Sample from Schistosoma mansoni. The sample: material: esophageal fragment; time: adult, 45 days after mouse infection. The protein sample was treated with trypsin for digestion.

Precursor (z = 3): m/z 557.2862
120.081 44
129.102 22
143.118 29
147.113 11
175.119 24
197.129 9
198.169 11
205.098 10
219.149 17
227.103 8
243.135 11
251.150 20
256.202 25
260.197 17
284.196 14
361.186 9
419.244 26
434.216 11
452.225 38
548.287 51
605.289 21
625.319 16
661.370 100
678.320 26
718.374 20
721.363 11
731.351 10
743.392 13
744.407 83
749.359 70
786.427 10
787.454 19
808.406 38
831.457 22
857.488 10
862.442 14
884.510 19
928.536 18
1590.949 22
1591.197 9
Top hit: IHSNPEAIM[Oxidation]LELMR, 99%
PTMs: oxidation on M9; Elemental formula: C71H120N20O22S2; Calculated monoisotopic mass: 1668.8327 Da; Mass error: +2.4 ppm; Backbone bonds with an ion: 9 of 13; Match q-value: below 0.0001; From protein: Cathepsin B-like cysteine proteinase (cb2, Q95PM1); Residues: 245-258; Taxon: Schistosoma mansoni; Neutral mass: 1668.837 Da
Labelled peaks:
y(1): 175.119
y(3): 419.244
y(4): 548.287
y(5): 661.370
y(6): 808.406
b(2): 251.150
b(4): 452.225
b(6): 678.320
b(7): 749.359
b(8): 862.442
y(6)-CH4SO: 744.407
y(7)-CH4SO: 857.488
b(4)-H2O: 434.216
b(7)-H2O: 731.351
a(7): 721.363
internal PE: 227.103
internal LE: 243.135